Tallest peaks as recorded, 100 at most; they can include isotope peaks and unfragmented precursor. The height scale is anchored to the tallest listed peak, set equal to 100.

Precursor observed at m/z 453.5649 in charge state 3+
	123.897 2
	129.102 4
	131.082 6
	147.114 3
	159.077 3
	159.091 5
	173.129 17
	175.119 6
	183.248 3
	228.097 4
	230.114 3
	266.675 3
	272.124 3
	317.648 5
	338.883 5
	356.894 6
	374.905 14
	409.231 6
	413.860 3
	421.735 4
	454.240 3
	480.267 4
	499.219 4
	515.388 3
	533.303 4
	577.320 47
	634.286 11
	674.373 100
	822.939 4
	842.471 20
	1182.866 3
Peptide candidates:
* ASSAAEPAPPAPHR	0.99
Modifications: none
Elemental formula: C58H91N19O19
Calculated mass: 1357.6739 Da
Mass error: -0.7 ppm
Cleavages seen: 7 of 13
Protein: Uncharacterized protein LOC113494469 isoform X1 (LOC113494469, A0A7E5VJV9)
Species: Trichoplusia ni
Observed mass: 1357.673 Da
Residues whose order the peaks leave open: A1-S2, S3-E6, P7-A8, P12-H13
Peaks accounted for:
  131.082 a2
  159.077 b2
  175.119 y1
  228.097 b3-H2O
  230.114 int SAA
  272.124 int AAE
  409.231 y3
  421.735 y8^2+
  480.267 y4
  499.219 b6-H2O
  577.320 y5
  674.373 y6
  842.471 y8

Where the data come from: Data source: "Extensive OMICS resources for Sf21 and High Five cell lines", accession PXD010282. Organisms in this study: Spodoptera frugiperda and Trichoplusia ni. Sample details: strain: High Five; material: cells; extract: tryptic peptides, high pH reversed-phase prefractionated; method: MaxQuant Andromeda peak list, HCD FTMS. The proteins underwent trypsin digestion. Fragment m/z values are singly charged equivalents where a charge could be assigned, and as recorded otherwise.